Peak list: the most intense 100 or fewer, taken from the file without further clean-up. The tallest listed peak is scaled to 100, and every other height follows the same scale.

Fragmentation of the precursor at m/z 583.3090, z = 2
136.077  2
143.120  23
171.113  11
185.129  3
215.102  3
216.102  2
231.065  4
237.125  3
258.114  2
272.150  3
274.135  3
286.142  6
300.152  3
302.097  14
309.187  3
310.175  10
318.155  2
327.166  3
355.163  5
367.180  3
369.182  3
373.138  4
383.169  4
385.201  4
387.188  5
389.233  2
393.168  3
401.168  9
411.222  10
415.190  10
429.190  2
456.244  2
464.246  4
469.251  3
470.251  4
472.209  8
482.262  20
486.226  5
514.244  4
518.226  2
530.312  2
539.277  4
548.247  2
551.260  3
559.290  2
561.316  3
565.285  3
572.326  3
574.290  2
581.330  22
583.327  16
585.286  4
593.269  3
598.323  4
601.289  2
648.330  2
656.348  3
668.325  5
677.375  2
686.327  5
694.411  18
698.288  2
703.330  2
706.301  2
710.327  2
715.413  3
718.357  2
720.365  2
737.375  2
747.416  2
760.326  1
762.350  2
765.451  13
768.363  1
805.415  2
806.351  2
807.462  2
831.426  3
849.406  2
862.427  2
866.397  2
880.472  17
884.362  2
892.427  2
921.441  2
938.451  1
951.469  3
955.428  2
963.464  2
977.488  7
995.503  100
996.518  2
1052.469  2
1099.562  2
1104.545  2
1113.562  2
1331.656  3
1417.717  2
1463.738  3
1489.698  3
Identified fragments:
mz,ion
310.175,y2 +YK
411.222,y3 +T
482.262,y4 +A
581.330,y5 +V
694.411,y6 +I
765.451,y7 +A
880.472,y8 +D
995.503,y9 +D
171.113,b2 +AV
286.142,b3 +D
401.168,b4 +D
472.209,b5 +A
585.286,b6 +I
464.246,y4-H2O
977.488,y9-H2O
539.277,y10-NH3++
737.375,b8-H2O
143.120,a2
185.129,int AI
215.102,int VD
302.097,int DDA
136.077,Imm-Y
Assignment: AVDDAIVATYK (confidence 99%)
Modified residues: none | Formula: C52H84N12O18 | Theoretical neutral mass: 1164.6027 Da | Mass error: +0.7 ppm | Cleavages seen: 8 of 10 | Measured neutral mass: 1164.603 Da

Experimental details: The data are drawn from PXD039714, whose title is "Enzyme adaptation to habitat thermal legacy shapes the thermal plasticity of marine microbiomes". Recorded for this sample: organism: marine sediment microbial community; material: marine sediment proteome. Proteolysis was carried out with trypsin. The instrument in this experiment was TripleTOF 5600.